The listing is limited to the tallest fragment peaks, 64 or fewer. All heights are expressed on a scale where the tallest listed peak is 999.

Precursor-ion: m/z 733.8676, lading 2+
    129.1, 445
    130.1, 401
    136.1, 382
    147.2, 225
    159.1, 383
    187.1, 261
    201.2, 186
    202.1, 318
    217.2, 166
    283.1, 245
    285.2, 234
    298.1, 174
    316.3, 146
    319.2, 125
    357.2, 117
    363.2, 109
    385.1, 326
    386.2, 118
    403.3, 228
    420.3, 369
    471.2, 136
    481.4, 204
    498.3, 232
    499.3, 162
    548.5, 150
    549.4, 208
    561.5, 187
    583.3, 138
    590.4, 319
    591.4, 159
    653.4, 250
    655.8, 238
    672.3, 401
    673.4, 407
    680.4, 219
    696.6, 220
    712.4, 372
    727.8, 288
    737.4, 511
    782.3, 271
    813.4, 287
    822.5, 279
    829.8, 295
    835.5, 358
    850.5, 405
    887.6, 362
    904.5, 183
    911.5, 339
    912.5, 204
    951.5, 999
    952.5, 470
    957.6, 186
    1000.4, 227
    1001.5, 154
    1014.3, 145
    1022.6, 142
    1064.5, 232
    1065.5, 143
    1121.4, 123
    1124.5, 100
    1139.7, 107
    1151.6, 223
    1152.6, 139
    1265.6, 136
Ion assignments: 363.2 is y3; 420.3 is y4; 590.4 is y6; 737.4 is y7; 850.5 is y8; 951.5 is y9; 1064.5 is y10; 1151.6 is y11; 1265.6 is y12; 202.1 is b2; 316.3 is b3; 298.1 is b3-H2O; 385.1 is b4-H2O; 498.3 is b5-H2O; 712.4 is b7-H2O; 403.3 is b4 or y4-NH3; 591.4 is y6 13C; 952.5 is y9 13C; 1065.5 is y10 13C; 1152.6 is y11 13C
Proposed sequence: NSNSITIM(+15.99)GLGTSR
Posterior probability: 99%
Other contenders: n/a
Mods: oxidation on M8
Explained intensity: 37%
Backbone bonds with an ion: 9 of 13
Taxon: Mus musculus

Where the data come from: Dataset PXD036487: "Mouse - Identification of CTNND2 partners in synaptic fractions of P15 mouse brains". The biological source of the sample is Mus musculus. Sample conditions: strain: Swiss; material: brain synaptic membrane fraction; time: postnatal day 15. The sample was digested using trypsin. Spectra were recorded on Orbitrap Fusion using HCD fragmentation. Low-resolution MS/MS; allow 0.5 m/z on fragment masses.